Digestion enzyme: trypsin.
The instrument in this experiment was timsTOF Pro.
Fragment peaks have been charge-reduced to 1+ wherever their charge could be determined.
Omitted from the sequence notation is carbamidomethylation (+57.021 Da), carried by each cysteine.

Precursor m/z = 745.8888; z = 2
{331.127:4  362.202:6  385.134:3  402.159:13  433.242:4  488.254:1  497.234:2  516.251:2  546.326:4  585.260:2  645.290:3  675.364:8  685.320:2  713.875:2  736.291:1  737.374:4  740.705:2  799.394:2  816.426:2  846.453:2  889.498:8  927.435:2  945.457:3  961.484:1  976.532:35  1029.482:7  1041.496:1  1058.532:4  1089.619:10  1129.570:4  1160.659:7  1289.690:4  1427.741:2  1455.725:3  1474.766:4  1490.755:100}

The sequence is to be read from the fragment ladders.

Neutral mass 1489.763 Da (precursor m/z 745.8888, 2+).

y series, C-terminal end first, starting from the mass of water plus a proton (19.018):
y(n) 362.202: +343.184 = residues left unassigned
y(n) 433.242: +71.040 = A
y(n) 546.326: +113.084 = L/I
y(n) 675.364: +129.038 = E
y(n) 889.498: +214.134 = a gap consistent with L/I + T
y(n) 976.532: +87.034 = S
y(n) 1089.619: +113.087 = L/I
y(n) 1160.659: +71.040 = A
y(n) 1289.690: +129.031 = E
From the final y ion to the whole peptide (MH+): 201.08 = a gap consistent with N + S

Here is the b series, read from the N-terminus and starting from a proton (1.007):
b(n) 331.127: +330.120 = residues left unassigned
b(n) 402.159: +71.032 = A
b(n) 816.426: +414.267 = residues left unassigned
b(n) 945.457: +129.031 = E
b(n) 1058.532: +113.075 = L/I
b(n) 1129.570: +71.038 = A
From the final b ion to the full peptide (MH+, water subtracted): 343.19 = residues left unassigned

That gives [201.08]EALS[214.134]ELA[343.184]; these steps do not settle the rest. L = Leu or Ile.

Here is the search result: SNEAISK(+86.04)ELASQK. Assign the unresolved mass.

201.08 Da is SN, whose residues add up to 201.075.
214.134 Da is K(+86.04), whose residues add up to 214.132.
343.184 Da is SQK, whose residues add up to 343.186.
The whole peptide comes to 1489.762 Da, against 1489.763 measured.

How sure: high, 90%
Peak annotations: 362.202 y3 | 433.242 y4 | 546.326 y5 | 675.364 y6 | 889.498 y7 | 976.532 y8 | 1089.619 y9 | 1160.659 y10 | 1289.690 y11 | 331.127 b3 | 402.159 b4 | 816.426 b7 | 945.457 b8 | 1058.532 b9 | 1129.570 b10 | 385.134 b4-NH3 | 497.234 b5-H2O | 585.260 b6-NH3 | 799.394 b7-NH3 | 927.435 b8-H2O | 1041.496 b9-NH3 | 737.374 precursor-NH3^2